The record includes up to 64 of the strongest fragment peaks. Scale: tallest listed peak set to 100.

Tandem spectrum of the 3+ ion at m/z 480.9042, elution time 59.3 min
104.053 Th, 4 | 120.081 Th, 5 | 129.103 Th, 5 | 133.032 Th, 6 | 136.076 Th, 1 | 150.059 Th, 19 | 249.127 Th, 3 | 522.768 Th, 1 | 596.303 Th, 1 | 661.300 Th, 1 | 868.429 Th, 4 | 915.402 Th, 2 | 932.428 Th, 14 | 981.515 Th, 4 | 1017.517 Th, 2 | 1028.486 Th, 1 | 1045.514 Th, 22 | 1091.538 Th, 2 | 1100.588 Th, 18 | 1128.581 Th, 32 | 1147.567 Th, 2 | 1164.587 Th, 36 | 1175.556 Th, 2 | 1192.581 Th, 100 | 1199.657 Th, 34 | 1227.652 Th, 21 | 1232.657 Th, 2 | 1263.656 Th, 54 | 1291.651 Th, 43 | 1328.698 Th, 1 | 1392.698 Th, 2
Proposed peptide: RM[Oxidation]LEDRDLFVM
Est. probability: 0.99
Modifications: oxidation on M2; Elemental formula: C61H101N17O19S2; Calculated monoisotopic mass: 1439.6901 Da; Precursor error: +0.5 ppm; Explained intensity: 83%; Bonds covered: 5 of 10; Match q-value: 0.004; Protein match: Eukaryotic translation initiation factor 3 subunit A (EIF3A, Q14152); Position in protein: 752-762; Organism: Homo sapiens; Neutral mass: 1439.691 Da; Residues whose order the peaks leave open: R1-D5, R6-D7
Annotation:
b9: 1192.581
a10: 1263.656
b10: 1291.651
a9: 1164.587
b9-CH4SO: 1128.581
b8: 1045.514
b10-CH4SO: 1227.652
y1: 150.059
b7: 932.428
imm. F: 120.081
b8-CH4SO: 981.515
b7-CH4SO: 868.429
imm. M: 104.053
y2: 249.127
b9-NH3: 1175.556
a8: 1017.517
b7-NH3: 915.402
b8-NH3: 1028.486
b5: 661.300

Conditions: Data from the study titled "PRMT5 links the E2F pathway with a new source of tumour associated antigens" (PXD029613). Species of origin: Homo sapiens. Experimental condition: strain: HCT116; material: colon cancer cells. Proteolytic digestion was not part of the sample preparation. Acquired on Orbitrap Fusion Lumos.